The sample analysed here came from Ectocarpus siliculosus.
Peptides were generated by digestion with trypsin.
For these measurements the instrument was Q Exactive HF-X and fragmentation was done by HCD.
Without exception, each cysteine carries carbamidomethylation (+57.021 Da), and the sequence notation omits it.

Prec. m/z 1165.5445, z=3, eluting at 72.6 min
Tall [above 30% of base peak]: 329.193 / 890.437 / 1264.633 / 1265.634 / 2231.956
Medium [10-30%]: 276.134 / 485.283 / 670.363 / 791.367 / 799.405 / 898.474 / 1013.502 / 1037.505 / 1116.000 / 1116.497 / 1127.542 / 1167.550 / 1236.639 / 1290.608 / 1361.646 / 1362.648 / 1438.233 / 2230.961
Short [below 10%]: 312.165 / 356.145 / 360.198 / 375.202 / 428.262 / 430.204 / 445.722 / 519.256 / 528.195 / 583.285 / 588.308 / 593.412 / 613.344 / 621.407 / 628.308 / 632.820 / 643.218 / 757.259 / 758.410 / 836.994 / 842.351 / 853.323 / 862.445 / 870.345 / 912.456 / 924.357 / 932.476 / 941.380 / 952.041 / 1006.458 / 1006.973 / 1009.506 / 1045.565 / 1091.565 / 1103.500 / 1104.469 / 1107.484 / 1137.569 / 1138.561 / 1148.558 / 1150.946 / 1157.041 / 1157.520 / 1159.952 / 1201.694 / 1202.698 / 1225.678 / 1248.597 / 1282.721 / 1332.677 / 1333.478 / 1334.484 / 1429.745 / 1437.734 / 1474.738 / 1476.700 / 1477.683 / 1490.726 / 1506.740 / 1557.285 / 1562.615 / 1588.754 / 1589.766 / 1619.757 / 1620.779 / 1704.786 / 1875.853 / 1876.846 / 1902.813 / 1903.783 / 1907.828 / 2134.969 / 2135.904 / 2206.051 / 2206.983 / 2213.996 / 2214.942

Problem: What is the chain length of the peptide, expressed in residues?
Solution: Peptide length = 32 residues.

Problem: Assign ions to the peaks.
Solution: y3 +PGR at 329.193, y4 +V at 428.262, y5 +G at 485.283, y6 +Q at 613.344, y7 +G at 670.363, y8 +E at 799.405, y9 +V at 898.474, y10 +D at 1013.502, y11 +N at 1127.542, y12 +Y at 1290.608, y13 +A at 1361.646, y14 +L at 1474.738, y18 at 1875.853, y21++ +PEE at 1116.000, b4 at 430.204, b6 +PT at 628.308, b7 +Y at 791.367, b8 +V at 890.437, b8++ at 445.722, b9 +F at 1037.505, b9++ at 519.256, b10++ +Q at 583.285, b11 +V at 1264.633, b11++ at 632.820, b13 +PE at 1490.726, b14 +E at 1619.757, y3-NH3 at 312.165, y21-NH3++ at 1107.484, a8 at 862.445, a9 at 1009.506, a11 at 1236.639, internal FQ at 276.134, internal PEE at 356.145, internal VFQ at 375.202, internal PEEGD at 528.195, internal PEEGDD at 643.218, y21++ isotope at 1116.497, b11 isotope at 1265.634, y13 isotope at 1362.648, y18 isotope at 1876.846

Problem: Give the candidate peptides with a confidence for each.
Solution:
  ASRDPTYVFQVPEEGDDNLAYNDVEGQGVPGR (prob. 0.99)

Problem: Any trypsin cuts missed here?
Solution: Missed after R3; count 1.

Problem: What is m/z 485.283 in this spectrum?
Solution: What appears at m/z 485.283 is y5, namely the last 5 residues (GVPGR), charge 1+.